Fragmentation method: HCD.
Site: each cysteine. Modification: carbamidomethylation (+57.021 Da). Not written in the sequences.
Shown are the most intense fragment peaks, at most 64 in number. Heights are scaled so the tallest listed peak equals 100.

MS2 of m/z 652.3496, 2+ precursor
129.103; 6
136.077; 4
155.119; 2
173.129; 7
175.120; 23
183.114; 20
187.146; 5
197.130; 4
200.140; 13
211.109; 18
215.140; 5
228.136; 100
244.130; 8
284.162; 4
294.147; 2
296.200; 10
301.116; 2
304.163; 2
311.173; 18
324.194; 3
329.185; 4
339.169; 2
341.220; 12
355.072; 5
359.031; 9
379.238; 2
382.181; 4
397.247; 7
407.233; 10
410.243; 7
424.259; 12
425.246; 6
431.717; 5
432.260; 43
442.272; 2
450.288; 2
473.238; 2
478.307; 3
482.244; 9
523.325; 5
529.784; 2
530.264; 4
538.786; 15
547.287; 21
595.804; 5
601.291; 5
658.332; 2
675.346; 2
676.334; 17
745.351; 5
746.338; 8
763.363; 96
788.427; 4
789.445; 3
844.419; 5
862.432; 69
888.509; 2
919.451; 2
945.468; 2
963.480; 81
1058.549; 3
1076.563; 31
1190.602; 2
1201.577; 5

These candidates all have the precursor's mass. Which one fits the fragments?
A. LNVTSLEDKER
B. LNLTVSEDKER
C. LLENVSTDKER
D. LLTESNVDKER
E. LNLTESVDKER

The answer is LNLTVSEDKER, option B.

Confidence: firm
Assignments: 175.120 [y1] | 187.146 [int LT-CO] | 197.130 [int LT-H2O] | 200.140 [a2] | 211.109 [b2-NH3] | 215.140 [int LT] | 228.136 [b2] | 244.130 [int DK] | 304.163 [y2] | 311.173 [int NLT-H2O] | 324.194 [b3-NH3] | 329.185 [int NLT] | 341.220 [b3] | 382.181 [y6++] | 424.259 [b4-H2O] | 425.246 [b4-NH3] | 431.717 [y7++] | 432.260 [y3] | 442.272 [b4] | 473.238 [y8-H2O++] | 482.244 [y8++] | 523.325 [b5-H2O] | 529.784 [y9-H2O++] | 530.264 [y4-NH3] | 538.786 [y9++] | 547.287 [y4] | 595.804 [y10++] | 676.334 [y5] | 745.351 [y6-H2O] | 746.338 [y6-NH3] | 763.363 [y6] | 844.419 [y7-H2O] | 862.432 [y7] | 945.468 [y8-H2O] | 963.480 [y8] | 1058.549 [y9-H2O] | 1076.563 [y9] | 1190.602 [y10]